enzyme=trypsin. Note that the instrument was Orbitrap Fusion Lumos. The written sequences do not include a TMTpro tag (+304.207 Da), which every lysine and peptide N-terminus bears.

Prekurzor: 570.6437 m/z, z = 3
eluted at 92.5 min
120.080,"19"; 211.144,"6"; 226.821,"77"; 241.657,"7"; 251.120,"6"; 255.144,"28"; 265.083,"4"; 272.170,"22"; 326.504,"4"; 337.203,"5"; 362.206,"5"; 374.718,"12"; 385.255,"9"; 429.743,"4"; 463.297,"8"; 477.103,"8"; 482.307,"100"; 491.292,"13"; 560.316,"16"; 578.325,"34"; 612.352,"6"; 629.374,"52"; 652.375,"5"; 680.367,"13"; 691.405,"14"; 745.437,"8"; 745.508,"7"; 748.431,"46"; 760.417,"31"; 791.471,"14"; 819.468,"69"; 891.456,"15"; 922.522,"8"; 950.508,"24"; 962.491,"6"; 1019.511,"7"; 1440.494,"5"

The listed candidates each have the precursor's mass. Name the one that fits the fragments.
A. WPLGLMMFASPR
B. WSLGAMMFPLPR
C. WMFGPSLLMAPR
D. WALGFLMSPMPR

The answer is B. For the b and y ions, the match counts are 2 for A, 15 for B, 2 for C and 2 for D.

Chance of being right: 0.99
Annotated peaks: 272.17 = y2 | 385.26 = y3 | 482.31 = y4 | 241.66 = y4^2 | 629.37 = y5 | 760.42 = y6 | 891.46 = y7 | 962.49 = y8 | 1019.51 = y9 | 491.29 = b1 | 578.33 = b2 | 691.41 = b3 | 748.43 = b4 | 819.47 = b5 | 950.51 = b6 | 255.14 = y2-NH3 | 612.35 = y5-NH3 | 560.32 = b2-H2O | 463.30 = a1 | 791.47 = a5 | 211.14 = internal PL | 120.08 = Imm-F